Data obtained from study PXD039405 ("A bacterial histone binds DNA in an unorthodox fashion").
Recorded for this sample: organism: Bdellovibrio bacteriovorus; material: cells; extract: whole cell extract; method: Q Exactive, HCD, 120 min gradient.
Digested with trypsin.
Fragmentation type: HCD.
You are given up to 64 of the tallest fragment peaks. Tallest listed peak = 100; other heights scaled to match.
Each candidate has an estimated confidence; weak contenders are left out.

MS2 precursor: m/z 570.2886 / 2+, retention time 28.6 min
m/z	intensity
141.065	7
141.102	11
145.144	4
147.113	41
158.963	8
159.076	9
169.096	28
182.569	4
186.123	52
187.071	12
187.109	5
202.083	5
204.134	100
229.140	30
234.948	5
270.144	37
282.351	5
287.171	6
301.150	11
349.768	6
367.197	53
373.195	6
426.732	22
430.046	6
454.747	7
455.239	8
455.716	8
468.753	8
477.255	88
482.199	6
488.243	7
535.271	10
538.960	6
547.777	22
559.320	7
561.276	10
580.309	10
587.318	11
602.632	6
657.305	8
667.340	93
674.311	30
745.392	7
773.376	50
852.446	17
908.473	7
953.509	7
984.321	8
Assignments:
147.113	y1
204.134	y2
367.197	y3
580.309	y5
667.340	y6
426.732	y7++
953.509	y8
477.255	y8++
187.071	b2
674.311	b6
773.376	b7
186.123	y2-H2O
187.109	y2-NH3
159.076	a2
561.276	precursor-H2O++
202.083	internal SN
287.171	internal TK[Carbamidomethyl]
301.150	internal SNV
488.243	internal TK[Carbamidomethyl]SN
Candidates: {"ADTK[Carbamidomethyl]SNVYGK": 0.90}
Modified residues: carbamidomethylation on K4; Error: +0.7 ppm; Explained intensity: 67%; Bond coverage: 8 of 9; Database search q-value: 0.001